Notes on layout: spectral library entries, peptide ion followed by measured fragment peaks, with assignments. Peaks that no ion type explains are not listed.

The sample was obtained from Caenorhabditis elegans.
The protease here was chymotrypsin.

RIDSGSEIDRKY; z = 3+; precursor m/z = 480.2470
[136.076] 31 (imm Y)
[145.061] 2 (int(SG))
[182.081] 14 (y1+)
[189.087] 5 (int(SE-CO))
[199.071] 5 (int(SE-H2O))
[217.082] 6 (int(SE))
[229.119] 4 (int(ID))
[242.198] 3 (a2+)
[253.166] 2 (b2-NH3+)
[256.135] 2 (b5-H2O++)
[270.193] 8 (b2+)
[272.136] 5 (int(DR))
[285.204] 10 (int(RK))
[293.150] 2 (y2-NH3+)
[310.176] 8 (y2+)
[367.209] 2 (b3-H2O+)
[368.193] 6 (b3-NH3+)
[385.220] 57 (b3+)
[444.257] 6 (a4+)
[449.251] 7 (y3-NH3+)
[454.241] 22 (b4-H2O+)
[466.278] 46 (y3+)
[472.252] 29 (b4+)
[484.251] 3 (y8++)
[501.278] 19 (a5+)
[511.263] 7 (b5-H2O+)
[513.315] 16 (int(IDRK))
[514.262] 3 (int(EIDR))
[529.273] 83 (b5+)
[563.295] 3 (y4-H2O+)
[581.305] 100 (y4+)
[588.311] 32 (a6+)
[598.295] 51 (b6-H2O+)
[616.305] 60 (b6+)
[620.326] 3 (b11-H2O++)
[676.379] 2 (y5-H2O+)
[677.364] 8 (y5-NH3+)
[694.388] 96 (y5+)
[717.353] 43 (a7+)
[727.338] 13 (b7-H2O+)
[745.348] 61 (b7+)
[805.422] 24 (y6-H2O+)
[823.431] 30 (y6+)
[892.453] 3 (y7-H2O+)
[910.463] 9 (y7+)
[955.449] 2 (b9-H2O+)
[967.484] 3 (y8+)
[973.457] 10 (b9+)
[1240.637] 6 (b11-NH3+)
[1257.656] 19 (b11+)
Match confidence: confident

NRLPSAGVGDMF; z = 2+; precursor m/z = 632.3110
[120.080] 14 (imm F)
[129.102] 5 (int(GV-CO))
[157.097] 3 (int(GV))
[166.086] 15 (y1+)
[173.056] 1 (int(GD))
[185.092] 1 (int(PS))
[214.119] 2 (int(GVG))
[219.080] 4 (int(DM-CO))
[228.134] 1 (int(AGV))
[247.075] 3 (int(DM))
[254.125] 7 (b2-NH3+)
[271.151] 11 (b2+)
[272.124] 4 (int(VGD))
[297.127] 10 (y2+)
[304.095] 2 (int(GDM))
[311.176] 1 (b6-H2O++)
[313.151] 2 (int(PSAG))
[329.146] 2 (int(GVGD))
[348.693] 4 (b7++)
[356.240] 4 (a3+)
[384.234] 12 (b3+)
[398.228] 3 (b8++)
[451.164] 2 (y4-H2O+)
[475.247] 1 (b10-H2O++)
[540.326] 3 (a5+)
[550.310] 2 (b5-H2O+)
[568.321] 5 (b5+)
[611.363] 8 (a6+)
[639.358] 12 (b6+)
[668.387] 3 (a7+)
[679.349] 2 (b7-NH3+)
[696.380] 40 (b7+)
[767.453] 26 (a8+)
[795.447] 12 (b8+)
[824.473] 3 (a9+)
[852.470] 6 (b9+)
[949.482] 2 (b10-H2O+)
[967.496] 100 (b10+)
[1070.543] 1 (a11+)
[1098.535] 6 (b11+)
Match confidence: confident

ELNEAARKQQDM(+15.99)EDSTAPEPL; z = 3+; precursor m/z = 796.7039
[199.108] 5 (int(PE-CO))
[209.092] 1 (int(PE-H2O))
[215.139] 9 (a2+)
[216.098] 1 (int(NE-CO))
[225.124] 2 (b2-H2O+)
[226.083] 1 (int(NE-H2O))
[227.103] 10 (int(PE))
[229.155] 100 (y2+)
[243.134] 3 (b2+)
[244.093] 5 (int(NE))
[263.070] 1 (int(DM(+15.99)))
[277.086] 1 (int(M(+15.99)E))
[315.130] 2 (int(NEA))
[339.167] 5 (b3-H2O+)
[357.177] 3 (b3+)
[374.103] 2 (int(DM(+15.99)E-H2O))
[392.113] 3 (int(DM(+15.99)E))
[437.240] 2 (y4-H2O+)
[455.251] 3 (y4+)
[468.210] 3 (b4-H2O+)
[486.220] 2 (b4+)
[507.140] 1 (int(DM(+15.99)ED))
[539.247] 1 (b5-H2O+)
[784.397] 5 (b7+)
[912.491] 4 (b8+)
[1012.556] 1 (a9+)
[1022.540] 1 (b9-H2O+)
[1040.550] 3 (b9+)
[1140.611] 1 (a10+)
[1168.607] 3 (b10+)
[1265.627] 3 (b11-H2O+)
[1283.636] 8 (b11+)
[1366.670] 2 (b12-CH4SO+)
[1430.662] 1 (b12+)
[1495.707] 2 (b13-CH4SO+)
[1541.702] 1 (b13-H2O+)
[1559.707] 2 (b13+)
[1610.741] 7 (b14-CH4SO+)
[1656.732] 2 (b14-H2O+)
[1674.740] 5 (b14+)
[1834.834] 3 (a16+)
[1844.814] 3 (b16-H2O+)
[1862.827] 1 (b16+)
[1869.852] 2 (b17-CH4SO+)
[1905.864] 2 (a17+)
[1915.847] 2 (b17-H2O+)
[1933.859] 2 (b17+)
Match confidence: confident